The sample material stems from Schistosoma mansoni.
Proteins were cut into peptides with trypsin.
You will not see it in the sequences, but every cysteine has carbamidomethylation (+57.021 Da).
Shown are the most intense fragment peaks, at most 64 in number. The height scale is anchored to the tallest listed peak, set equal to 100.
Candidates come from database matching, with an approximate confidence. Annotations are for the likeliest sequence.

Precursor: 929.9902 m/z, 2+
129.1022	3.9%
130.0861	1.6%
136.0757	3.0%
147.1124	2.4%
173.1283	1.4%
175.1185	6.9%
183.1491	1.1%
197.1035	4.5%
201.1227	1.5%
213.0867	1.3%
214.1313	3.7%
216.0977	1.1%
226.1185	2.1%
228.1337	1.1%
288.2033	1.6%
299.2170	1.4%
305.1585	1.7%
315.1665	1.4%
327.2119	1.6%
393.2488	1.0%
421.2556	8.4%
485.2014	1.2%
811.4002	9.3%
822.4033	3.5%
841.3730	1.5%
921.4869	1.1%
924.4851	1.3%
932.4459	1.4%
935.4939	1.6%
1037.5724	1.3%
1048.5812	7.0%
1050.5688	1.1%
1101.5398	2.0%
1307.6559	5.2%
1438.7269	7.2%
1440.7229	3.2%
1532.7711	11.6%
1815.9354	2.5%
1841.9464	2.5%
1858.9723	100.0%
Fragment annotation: 175.1185 -> y1 +R | 421.2556 -> y3 +VF | 822.4033 -> y7 | 935.4939 -> y8 +L | 1048.5812 -> y9 +L | 1307.6559 -> y12 +GSD | 1532.7711 -> y14 +PQ | 214.1313 -> b2 +GR | 327.2119 -> b3 +I | 811.4002 -> b8 | 924.4851 -> b9 +L | 1037.5724 -> b10 +L | 1438.7269 -> b14 | 305.1585 -> y2-NH3 | 197.1035 -> b2-NH3 | 299.2170 -> a3 | 921.4869 -> prec-NH3²⁺ | 1858.9723 -> prec | 485.2014 -> int PQGSD
Proposed sequence: GRIPQGSDLLTQGDVFR
Reliability: 99%
Also possible: n/a
PTMs: none
Precursor error: -2.1 ppm
Explained intensity: 82%
Bond coverage: 8 of 16
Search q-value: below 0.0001
Source protein: Glycogen [starch] synthase (A0A3Q0KCW2)
Location: 424-440
Observed mass: 1857.966 Da
Order not shown by the fragments: G1-R2, P4-Q5, G6-D8, T11-D14, V15-F16